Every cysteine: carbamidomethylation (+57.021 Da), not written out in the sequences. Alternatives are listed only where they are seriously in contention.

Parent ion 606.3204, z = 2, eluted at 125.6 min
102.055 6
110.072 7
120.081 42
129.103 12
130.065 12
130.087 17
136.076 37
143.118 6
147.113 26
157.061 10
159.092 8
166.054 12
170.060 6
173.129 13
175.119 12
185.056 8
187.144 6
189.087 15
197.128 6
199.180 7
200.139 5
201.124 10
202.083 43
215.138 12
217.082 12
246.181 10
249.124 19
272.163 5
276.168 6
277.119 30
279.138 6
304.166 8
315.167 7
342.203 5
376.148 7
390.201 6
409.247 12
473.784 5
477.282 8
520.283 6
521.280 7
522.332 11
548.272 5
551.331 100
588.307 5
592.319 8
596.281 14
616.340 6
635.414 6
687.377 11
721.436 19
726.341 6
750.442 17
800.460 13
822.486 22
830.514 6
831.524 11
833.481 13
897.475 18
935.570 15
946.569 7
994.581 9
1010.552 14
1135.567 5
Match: SNIM[Oxidation]DILYVK (0.99)
Modified residues: oxidation on M4
Formula: C54H90N12O17S
Monoisotopic mass: 1210.6268 Da
Cleavages seen: 8 of 9
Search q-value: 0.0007
Source protein: Metal transporter (CNNM4, A0A8V0ZES4)
Protein positions: 429-438
Taxon: Gallus gallus
Observed mass: 1210.626 Da
Labelled peaks:
202.08: b2
136.08: imm Y
147.11: y1
897.48: y7
750.44: y6
130.09: y1-NH3
1010.55: y8
833.48: y7-CH4SO
129.10: y1-H2O
409.25: y3
522.33: y4
246.18: y2
185.06: b2-NH3
946.57: y8-CH4SO
315.17: b3
635.41: y5
342.20: int(DIL)

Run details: Recorded for this sample: organism: Gallus gallus; fraction: high-pH fraction 7. The peptides result from digestion with trypsin. MS2 spectra: HCD, acquired on Q Exactive.